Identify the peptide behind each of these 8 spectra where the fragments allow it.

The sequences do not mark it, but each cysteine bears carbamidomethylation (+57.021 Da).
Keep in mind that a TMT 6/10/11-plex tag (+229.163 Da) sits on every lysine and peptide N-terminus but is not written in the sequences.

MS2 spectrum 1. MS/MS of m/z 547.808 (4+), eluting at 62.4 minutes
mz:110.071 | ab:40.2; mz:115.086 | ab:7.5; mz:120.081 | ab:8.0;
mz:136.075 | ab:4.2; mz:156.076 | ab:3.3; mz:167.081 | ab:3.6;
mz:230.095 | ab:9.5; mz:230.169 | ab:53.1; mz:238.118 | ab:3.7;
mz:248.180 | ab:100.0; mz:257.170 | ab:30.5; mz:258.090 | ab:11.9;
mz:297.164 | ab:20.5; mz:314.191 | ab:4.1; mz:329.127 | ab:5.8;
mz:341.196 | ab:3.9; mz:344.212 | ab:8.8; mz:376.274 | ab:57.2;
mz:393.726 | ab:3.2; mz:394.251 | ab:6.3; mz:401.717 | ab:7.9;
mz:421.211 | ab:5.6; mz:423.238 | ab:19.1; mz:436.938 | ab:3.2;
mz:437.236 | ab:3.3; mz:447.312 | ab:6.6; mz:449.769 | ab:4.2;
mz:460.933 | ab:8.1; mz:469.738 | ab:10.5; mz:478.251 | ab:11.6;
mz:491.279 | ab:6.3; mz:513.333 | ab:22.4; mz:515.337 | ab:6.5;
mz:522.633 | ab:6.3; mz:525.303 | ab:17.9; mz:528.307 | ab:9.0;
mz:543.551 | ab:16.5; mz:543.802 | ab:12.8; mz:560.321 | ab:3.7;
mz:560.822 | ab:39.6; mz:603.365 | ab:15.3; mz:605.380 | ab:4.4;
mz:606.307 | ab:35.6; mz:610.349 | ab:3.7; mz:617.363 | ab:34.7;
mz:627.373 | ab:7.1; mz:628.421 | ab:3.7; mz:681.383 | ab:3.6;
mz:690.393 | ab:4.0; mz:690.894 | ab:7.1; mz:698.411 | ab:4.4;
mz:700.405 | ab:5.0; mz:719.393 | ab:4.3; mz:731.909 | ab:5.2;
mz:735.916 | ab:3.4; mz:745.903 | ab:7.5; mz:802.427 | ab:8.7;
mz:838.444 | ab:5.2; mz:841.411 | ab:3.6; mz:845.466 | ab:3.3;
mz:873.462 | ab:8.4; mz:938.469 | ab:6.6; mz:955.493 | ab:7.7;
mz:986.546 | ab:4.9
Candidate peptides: no peptide assigned

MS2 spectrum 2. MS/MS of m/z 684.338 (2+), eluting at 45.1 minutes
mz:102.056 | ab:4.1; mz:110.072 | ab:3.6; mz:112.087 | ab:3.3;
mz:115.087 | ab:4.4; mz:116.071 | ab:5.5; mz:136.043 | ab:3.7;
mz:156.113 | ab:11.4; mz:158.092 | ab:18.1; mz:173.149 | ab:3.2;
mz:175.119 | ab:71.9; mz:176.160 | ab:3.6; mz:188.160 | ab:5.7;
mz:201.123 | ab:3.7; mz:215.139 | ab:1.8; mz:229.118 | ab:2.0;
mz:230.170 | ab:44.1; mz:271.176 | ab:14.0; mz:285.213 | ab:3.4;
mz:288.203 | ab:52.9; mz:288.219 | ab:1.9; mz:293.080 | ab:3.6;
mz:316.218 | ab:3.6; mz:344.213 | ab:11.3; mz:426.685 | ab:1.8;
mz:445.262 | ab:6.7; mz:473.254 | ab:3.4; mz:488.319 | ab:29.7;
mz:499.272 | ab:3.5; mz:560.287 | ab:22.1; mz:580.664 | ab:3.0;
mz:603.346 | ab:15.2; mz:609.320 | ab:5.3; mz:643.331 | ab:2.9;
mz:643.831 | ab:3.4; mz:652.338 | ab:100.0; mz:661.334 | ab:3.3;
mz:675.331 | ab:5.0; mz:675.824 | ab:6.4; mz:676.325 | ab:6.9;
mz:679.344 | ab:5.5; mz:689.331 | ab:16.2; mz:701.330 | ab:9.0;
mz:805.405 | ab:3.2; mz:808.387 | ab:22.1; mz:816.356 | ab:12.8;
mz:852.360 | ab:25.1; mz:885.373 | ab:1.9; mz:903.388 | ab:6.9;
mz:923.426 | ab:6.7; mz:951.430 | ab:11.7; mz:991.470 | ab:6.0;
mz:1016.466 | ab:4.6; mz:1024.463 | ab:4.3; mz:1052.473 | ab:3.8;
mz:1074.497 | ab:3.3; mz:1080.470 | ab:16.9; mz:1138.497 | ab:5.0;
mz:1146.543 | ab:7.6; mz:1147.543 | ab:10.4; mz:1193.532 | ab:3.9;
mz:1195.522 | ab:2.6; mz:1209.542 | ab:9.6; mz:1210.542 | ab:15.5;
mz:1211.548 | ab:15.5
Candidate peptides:
- M(ox)GESDDSILR: 65%
- something unlisted: 35%
Fragment assignments: 102.056 -> imm. E, 112.087 -> imm. R-NH3, 158.092 -> y1-NH3, 175.119 -> y1, 230.170 -> whole tag, 271.176 -> y2-NH3, 288.203 -> y2, 488.319 -> y4, 499.272 -> b3-CH4SO, 603.346 -> y5, 652.338 -> prec-CH4SO^2+, 675.331 -> prec-H2O^2+, 675.824 -> prec-NH3^2+, 676.325 -> prec-NH3^2+ isotope, 701.330 -> b5-CH4SO, 805.405 -> y7, 816.356 -> b6-CH4SO, 903.388 -> b7-CH4SO, 991.470 -> y9, 1016.466 -> b8-CH4SO, 1052.473 -> a8, 1080.470 -> b8

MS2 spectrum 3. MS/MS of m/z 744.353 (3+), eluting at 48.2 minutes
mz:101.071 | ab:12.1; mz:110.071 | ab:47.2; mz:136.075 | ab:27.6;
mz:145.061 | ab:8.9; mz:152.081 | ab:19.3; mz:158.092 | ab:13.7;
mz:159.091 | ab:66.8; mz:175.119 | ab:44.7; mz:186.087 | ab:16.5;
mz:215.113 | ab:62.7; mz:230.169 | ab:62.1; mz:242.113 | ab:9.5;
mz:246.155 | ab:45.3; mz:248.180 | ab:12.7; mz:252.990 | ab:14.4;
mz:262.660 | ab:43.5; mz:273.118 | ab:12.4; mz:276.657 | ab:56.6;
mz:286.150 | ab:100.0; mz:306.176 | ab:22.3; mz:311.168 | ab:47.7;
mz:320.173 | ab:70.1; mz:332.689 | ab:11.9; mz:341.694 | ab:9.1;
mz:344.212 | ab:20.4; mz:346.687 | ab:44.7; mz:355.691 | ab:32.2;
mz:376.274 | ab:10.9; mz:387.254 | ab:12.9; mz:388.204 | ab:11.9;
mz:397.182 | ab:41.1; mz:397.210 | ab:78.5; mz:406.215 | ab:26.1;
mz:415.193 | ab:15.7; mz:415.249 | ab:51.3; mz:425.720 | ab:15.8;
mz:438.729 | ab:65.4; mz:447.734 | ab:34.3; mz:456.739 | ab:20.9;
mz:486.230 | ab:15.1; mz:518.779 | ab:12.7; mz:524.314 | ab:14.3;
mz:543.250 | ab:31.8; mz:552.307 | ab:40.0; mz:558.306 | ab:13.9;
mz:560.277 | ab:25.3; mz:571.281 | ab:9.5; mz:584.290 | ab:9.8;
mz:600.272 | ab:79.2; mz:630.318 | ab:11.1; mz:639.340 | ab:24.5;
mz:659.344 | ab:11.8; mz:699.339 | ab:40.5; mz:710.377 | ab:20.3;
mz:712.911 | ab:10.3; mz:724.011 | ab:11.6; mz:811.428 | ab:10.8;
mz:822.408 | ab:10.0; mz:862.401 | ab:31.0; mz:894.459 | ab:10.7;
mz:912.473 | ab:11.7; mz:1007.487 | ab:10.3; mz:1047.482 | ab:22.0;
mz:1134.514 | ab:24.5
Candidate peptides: no peptide assigned

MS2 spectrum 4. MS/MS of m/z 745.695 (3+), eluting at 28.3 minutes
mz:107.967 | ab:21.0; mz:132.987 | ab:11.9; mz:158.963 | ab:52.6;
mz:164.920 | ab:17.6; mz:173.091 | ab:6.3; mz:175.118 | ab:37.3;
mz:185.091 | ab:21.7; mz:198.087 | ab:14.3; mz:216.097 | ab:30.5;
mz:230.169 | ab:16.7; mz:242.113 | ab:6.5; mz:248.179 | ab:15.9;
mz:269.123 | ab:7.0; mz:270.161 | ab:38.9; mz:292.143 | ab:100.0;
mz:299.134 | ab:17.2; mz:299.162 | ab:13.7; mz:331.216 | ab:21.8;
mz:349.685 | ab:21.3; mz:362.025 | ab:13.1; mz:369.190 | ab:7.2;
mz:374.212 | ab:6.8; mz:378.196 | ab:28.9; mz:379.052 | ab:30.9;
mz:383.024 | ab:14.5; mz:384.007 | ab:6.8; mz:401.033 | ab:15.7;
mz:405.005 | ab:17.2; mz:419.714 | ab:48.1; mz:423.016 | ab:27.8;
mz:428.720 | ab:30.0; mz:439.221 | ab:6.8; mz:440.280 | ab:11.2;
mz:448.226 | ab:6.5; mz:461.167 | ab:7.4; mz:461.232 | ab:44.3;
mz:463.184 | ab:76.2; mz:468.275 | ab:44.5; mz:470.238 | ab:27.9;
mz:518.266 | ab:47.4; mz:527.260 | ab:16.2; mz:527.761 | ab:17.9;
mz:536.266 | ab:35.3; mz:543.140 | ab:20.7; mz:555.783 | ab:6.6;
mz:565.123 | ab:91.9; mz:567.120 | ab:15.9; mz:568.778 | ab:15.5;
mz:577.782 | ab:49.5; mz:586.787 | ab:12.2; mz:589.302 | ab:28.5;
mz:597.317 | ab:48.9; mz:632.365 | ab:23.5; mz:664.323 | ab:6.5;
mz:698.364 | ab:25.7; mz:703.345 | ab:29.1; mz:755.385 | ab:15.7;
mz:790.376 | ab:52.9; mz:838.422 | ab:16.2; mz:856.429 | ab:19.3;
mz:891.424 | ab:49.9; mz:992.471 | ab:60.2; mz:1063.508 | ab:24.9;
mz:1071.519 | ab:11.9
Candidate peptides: no reliable match

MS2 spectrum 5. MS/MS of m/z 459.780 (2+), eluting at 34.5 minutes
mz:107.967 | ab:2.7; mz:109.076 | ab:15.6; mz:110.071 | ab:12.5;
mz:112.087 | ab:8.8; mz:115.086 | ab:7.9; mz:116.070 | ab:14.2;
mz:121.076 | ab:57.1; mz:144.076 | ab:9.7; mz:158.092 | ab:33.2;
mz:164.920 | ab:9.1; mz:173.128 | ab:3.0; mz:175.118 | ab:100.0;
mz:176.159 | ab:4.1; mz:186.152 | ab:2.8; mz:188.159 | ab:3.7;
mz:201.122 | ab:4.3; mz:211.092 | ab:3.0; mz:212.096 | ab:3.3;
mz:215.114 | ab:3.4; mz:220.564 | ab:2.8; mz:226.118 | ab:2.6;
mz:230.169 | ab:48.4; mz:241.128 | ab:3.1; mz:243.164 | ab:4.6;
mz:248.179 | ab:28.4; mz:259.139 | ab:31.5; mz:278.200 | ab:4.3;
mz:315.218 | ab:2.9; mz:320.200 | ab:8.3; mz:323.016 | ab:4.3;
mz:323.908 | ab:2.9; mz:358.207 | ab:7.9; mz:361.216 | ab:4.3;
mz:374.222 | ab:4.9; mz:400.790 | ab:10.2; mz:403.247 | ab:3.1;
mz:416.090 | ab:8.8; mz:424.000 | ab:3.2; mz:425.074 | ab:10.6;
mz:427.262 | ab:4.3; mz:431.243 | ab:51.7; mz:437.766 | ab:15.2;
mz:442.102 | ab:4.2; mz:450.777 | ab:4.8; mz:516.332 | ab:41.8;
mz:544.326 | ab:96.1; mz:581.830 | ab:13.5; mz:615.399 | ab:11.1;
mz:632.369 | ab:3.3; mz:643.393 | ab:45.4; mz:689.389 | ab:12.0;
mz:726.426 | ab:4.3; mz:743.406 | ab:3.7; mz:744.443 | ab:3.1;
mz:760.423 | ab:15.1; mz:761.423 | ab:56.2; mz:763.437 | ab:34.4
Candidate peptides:
- GSGIVTR: 80%
- something unlisted: 20%
Fragment assignments: 112.087 -> imm. R-NH3, 158.092 -> y1-NH3, 173.128 -> internal-VT-CO, 175.118 -> y1, 201.122 -> internal-VT, 230.169 -> whole tag, 259.139 -> y2-NH3, 358.207 -> y3-NH3, 374.222 -> b2, 403.247 -> a3, 431.243 -> b3, 450.777 -> prec-H2O^2+, 516.332 -> a4, 544.326 -> b4, 615.399 -> a5, 632.369 -> y6, 643.393 -> b5, 726.426 -> b6-H2O, 744.443 -> b6

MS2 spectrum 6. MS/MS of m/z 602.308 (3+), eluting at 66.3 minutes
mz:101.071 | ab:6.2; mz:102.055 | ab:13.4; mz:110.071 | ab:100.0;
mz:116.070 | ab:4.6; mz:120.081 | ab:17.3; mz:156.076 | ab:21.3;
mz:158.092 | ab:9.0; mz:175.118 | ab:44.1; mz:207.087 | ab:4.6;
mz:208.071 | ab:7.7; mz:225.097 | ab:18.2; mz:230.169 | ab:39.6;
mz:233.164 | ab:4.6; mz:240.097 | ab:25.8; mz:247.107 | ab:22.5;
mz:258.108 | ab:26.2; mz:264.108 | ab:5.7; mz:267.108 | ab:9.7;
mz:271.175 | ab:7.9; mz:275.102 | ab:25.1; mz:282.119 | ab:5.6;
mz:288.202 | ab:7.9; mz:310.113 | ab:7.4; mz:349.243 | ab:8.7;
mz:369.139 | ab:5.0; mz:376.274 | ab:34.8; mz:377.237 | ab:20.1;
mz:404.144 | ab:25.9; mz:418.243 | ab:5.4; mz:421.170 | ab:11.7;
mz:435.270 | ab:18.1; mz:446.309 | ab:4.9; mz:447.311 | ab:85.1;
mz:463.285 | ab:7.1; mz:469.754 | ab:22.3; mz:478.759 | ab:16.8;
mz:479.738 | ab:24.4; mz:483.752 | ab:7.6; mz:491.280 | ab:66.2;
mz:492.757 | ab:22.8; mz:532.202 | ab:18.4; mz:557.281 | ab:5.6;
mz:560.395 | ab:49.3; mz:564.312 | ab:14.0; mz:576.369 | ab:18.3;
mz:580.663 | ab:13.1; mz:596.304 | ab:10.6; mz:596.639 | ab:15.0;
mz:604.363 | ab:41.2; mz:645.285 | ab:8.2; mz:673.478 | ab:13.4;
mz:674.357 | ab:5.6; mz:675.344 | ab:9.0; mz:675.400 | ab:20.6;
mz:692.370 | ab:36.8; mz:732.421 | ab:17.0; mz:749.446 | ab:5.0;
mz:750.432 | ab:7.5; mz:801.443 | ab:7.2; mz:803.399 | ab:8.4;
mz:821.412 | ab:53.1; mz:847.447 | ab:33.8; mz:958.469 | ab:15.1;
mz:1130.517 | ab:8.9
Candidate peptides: unidentified

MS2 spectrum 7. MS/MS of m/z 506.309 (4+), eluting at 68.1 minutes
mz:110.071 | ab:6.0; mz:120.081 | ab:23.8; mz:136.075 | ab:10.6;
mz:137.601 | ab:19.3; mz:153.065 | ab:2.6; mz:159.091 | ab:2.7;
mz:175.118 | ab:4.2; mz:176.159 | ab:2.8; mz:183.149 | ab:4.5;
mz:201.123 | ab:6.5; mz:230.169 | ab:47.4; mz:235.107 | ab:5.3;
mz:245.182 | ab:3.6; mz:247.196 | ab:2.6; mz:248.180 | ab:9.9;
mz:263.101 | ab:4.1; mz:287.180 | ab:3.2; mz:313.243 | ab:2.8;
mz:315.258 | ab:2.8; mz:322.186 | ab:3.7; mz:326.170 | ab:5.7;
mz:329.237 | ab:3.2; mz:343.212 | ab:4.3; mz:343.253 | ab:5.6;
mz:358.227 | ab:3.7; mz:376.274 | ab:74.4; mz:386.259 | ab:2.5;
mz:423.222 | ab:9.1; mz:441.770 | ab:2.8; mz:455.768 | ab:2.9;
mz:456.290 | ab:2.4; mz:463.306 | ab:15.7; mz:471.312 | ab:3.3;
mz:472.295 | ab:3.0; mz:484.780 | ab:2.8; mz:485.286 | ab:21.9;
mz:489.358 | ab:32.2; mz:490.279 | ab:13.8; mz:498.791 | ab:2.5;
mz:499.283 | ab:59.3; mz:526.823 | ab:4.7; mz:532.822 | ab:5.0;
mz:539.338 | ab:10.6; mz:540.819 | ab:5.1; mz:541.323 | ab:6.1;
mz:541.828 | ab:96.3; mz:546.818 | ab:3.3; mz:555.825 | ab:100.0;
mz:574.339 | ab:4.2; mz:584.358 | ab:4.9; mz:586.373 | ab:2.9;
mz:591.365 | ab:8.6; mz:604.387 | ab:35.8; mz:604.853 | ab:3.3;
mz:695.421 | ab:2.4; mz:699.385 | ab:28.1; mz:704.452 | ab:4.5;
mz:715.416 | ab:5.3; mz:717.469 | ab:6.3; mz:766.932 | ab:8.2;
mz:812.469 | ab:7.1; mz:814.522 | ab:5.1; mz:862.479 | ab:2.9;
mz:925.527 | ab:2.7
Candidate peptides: none found

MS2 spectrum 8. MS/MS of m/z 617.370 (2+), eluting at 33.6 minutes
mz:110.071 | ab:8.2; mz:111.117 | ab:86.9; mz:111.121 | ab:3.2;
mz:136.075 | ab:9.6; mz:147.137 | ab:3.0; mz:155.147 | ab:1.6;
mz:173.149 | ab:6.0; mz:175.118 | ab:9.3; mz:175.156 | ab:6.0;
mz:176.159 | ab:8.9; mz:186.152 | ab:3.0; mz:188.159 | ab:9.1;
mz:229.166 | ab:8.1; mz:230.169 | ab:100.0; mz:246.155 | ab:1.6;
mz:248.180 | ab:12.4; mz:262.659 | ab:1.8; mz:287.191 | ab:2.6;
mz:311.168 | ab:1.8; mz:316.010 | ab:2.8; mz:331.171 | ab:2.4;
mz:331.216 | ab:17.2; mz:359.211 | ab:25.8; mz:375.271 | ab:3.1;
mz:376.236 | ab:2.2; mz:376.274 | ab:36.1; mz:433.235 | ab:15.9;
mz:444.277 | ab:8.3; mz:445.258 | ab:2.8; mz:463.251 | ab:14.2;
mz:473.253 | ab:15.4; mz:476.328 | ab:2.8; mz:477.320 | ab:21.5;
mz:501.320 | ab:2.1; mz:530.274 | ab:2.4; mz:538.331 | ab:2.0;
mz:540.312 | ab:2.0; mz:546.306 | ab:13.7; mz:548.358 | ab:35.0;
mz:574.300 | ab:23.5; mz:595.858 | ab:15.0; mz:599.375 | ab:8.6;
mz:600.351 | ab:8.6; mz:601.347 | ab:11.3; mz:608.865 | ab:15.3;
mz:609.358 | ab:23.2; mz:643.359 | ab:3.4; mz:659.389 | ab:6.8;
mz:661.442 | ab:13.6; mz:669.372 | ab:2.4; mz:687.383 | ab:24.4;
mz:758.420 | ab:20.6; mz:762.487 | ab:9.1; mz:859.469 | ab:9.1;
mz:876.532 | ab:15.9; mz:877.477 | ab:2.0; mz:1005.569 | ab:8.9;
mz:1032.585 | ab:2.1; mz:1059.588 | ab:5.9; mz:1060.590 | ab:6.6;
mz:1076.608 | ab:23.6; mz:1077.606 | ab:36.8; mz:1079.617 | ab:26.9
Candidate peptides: unidentified

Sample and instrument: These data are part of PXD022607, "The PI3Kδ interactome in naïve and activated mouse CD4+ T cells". Biological source: Mus musculus. The sample: material: CD4+ T cell blasts; extract: streptavidin affinity purification; mixed: p110δ-AviTag vs control pull-down, unstimulated vs TCR-stimulated. Digestion enzyme: trypsin. The spectra come from Q Exactive Plus, and fragmentation was by HCD.